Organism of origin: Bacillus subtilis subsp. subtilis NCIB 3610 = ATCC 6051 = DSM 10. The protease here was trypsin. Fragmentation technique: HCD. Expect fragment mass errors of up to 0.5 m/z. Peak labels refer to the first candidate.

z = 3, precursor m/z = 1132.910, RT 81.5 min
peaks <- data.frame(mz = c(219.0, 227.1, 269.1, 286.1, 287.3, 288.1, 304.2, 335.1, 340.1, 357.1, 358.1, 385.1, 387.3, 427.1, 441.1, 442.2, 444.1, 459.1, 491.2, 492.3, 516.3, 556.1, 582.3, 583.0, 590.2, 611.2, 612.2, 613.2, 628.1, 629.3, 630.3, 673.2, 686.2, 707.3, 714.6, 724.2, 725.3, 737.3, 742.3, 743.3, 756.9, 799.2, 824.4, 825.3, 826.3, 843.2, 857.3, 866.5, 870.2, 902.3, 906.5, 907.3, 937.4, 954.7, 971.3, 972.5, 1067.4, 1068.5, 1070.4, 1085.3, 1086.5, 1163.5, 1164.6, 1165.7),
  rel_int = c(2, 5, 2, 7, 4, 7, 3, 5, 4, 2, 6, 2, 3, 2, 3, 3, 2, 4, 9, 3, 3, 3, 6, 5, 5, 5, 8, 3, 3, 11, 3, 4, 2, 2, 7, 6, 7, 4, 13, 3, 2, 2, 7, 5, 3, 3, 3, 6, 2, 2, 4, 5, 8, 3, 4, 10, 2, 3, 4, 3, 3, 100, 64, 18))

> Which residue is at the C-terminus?
R, arginine.

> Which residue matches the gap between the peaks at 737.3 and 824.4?
Difference 87.1, in line with serine (S) (residue mass 87.0).

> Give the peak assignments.
335.1 -> y2, 491.2 -> y4, 737.3 -> y6, 824.4 -> y7, 937.4 -> y8, 1163.5 -> y10, 358.1 -> b4, 516.3 -> b6, 629.3 -> b7, 742.3 -> b8, 972.5 -> b10, 269.1 -> b3-H2O, 340.1 -> b4-H2O, 441.1 -> b5-H2O, 612.2 -> b7-NH3, 492.3 -> y4 isotope, 613.2 -> b7-NH3 isotope, 630.3 -> b7 isotope, 743.3 -> b8 isotope, 1164.6 -> y10 isotope

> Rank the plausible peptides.
ATNATGLITELDQVTDSVFASVPELSFVGVC[Carbamidomethyl]R (almost certain)

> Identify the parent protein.
Putative 2-hydroxyacid dehydrogenase YoaD (yoaD, O34815), residues 58 to 89.

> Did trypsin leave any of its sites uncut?
Zero.

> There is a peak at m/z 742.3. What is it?
m/z 742.3: b8, the first 8 residues (ATNATGLI), charge 1+.

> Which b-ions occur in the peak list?
b4, b6, b7, b8 and b10.